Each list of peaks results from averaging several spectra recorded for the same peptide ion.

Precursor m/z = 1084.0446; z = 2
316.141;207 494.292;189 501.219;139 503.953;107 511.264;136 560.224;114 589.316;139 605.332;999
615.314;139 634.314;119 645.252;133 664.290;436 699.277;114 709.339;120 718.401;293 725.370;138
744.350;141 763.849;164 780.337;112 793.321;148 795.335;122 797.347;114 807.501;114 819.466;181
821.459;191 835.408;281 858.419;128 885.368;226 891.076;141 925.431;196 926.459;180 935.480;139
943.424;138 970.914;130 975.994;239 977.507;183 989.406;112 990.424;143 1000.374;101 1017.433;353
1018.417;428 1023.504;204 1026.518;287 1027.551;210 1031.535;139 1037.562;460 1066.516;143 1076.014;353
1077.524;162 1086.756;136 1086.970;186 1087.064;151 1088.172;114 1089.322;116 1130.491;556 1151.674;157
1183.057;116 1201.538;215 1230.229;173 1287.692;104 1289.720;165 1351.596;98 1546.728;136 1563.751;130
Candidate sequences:
  DTVGQYESHIAFTLPGLYR | 99%
Modified residues: none
Calculated monoisotopic mass: 2166.0746 Da
Matched intensity: 40%
Bonds covered: 13 of 18
Organism: Zea mays
Peaks accounted for:
316.141: b3
501.219: b5
605.332: y5
664.290: b6
718.401: y6
793.321: b7
819.466: y7
926.459: y16(2+)
975.994: y17(2+)
989.406: a9
1000.374: b9-NH3
1017.433: b9
1026.518: y18(2+)
1037.562: y9
1130.491: b10
1201.538: b11
1287.692: y11

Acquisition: The sample was taken from Zea mays. For these spectra the fragmentation method was CID.